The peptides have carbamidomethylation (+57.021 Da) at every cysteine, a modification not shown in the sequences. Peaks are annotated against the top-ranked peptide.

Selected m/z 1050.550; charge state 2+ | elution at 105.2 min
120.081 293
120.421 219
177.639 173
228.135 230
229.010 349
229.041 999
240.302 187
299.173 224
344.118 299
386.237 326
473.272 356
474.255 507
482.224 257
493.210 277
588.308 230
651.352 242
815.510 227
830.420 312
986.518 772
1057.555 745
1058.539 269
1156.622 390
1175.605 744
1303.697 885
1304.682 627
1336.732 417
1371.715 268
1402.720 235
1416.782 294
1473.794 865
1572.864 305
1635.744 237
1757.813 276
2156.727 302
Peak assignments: y(4) 386.237 | y(5) +S 473.272 | y(6) +D 588.308 | y(8) +LE 830.420 | y(10) +GV 986.518 | y(11) +A 1057.555 | y(12) +V 1156.622 | y(13) +F 1303.697 | y(14) +I 1416.782 | y(15) +G 1473.794 | y(16) +V 1572.864 | b(4) 299.173 | internal-VAG 228.135 | internal-GGND 344.118 | Imm-F 120.081
Candidates, best first:
  LAGGNDVGIFVAGVLEDSPAAK - 99%
Calculated mass: 2099.0899 Da
Matched intensity: 49%
Cleavages seen: 12 of 21
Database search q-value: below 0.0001
Organism: Homo sapiens
Stretches of unproven order: L1-G4, N5-D6, G13-V14, L15-E16, P19-K22

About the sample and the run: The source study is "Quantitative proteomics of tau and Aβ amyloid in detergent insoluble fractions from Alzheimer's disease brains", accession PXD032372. The sample is from Homo sapiens. Sample details: material: frontal cortex; clinical group: Alzheimer's disease. Peptides were produced with trypsin as the protease. These are HCD spectra acquired on Orbitrap Eclipse.